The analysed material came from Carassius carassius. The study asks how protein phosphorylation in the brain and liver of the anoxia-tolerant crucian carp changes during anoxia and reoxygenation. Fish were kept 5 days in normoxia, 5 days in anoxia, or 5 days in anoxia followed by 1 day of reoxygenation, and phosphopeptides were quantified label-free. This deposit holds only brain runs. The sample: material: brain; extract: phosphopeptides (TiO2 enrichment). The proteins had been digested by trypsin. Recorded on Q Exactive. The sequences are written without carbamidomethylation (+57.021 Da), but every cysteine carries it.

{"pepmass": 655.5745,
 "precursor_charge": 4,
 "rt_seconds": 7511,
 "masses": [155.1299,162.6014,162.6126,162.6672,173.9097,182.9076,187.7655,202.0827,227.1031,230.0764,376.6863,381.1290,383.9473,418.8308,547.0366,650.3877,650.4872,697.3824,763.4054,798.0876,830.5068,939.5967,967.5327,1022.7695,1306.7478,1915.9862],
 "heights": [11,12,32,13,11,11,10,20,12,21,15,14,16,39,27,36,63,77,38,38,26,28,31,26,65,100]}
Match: NDGSSDKPFFMSPELHQILSIEK
Est. probability: 0.60
Interpreted peaks: {"830.5068": "y7", "1306.7478": "y11", "697.3824": "y12^2", "1915.9862": "y16", "230.0764": "b2", "202.0827": "a2"}